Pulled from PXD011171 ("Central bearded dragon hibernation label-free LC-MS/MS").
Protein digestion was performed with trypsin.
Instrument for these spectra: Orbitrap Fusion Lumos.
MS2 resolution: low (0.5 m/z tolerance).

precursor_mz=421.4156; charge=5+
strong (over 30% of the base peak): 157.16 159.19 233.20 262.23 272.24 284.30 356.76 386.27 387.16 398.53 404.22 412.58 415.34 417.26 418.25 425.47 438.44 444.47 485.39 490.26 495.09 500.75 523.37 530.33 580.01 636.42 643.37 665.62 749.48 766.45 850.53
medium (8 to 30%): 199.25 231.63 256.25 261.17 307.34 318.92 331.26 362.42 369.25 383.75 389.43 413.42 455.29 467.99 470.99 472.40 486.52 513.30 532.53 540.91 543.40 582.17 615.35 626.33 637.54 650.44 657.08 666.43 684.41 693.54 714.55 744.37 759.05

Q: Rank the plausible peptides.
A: TKPYPWGDGNHTLLHNPR, probability 0.99

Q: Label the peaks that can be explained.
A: 157.16 -> y1-H2O; 159.19 -> immonium W; 272.24 -> y2; 318.92 -> y5^2; 369.25 -> y3-NH3; 386.27 -> y3; 444.47 -> y12^3; 472.40 -> b4-H2O; 490.26 -> b4 or b13^3; 523.37 -> y4; 580.01 -> y10^2; 636.42 -> y5; 749.48 -> y6; 759.05 -> y13^2; 850.53 -> y7

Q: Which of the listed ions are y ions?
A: y2, y3, y4, y5, y6, y7, y10, y12 and y13.

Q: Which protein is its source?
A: Cytochrome c oxidase subunit 6A2, mitochondrial (COX6A2, A0A6J0UQL2), residues 79 to 96.

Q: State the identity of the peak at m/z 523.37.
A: The ion at m/z 523.37 is y4, corresponding to the last 4 residues (HNPR), charge 1+.